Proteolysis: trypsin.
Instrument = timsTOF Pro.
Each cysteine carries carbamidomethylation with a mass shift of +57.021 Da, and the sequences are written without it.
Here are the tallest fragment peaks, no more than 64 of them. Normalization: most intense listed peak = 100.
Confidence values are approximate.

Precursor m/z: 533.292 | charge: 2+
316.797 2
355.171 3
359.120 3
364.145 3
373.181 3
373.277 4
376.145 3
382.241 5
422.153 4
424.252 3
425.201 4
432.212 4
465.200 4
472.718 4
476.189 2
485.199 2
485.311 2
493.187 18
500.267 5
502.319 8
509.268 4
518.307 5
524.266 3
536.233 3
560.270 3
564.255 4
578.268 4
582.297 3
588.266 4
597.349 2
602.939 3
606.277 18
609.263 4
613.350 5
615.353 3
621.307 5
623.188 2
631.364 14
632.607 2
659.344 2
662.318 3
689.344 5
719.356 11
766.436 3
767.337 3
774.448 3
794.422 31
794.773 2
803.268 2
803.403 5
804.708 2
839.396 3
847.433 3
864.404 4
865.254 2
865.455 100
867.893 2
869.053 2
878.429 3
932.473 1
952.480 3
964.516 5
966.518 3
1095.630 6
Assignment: TVAYEELLK
Match probability: 99%
Modified residues: none
Formula: C49H80N10O16
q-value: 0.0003
Measured neutral mass: 1064.569 Da
Order taken from the database: L7-K9
Annotation:
373.28 → y3
502.32 → y4
631.36 → y5
794.42 → y6
865.46 → y7
964.52 → y8
564.26 → b5
613.35 → y5-H2O
364.15 → int. AYE
422.15 → int. YEE
493.19 → int. AYEE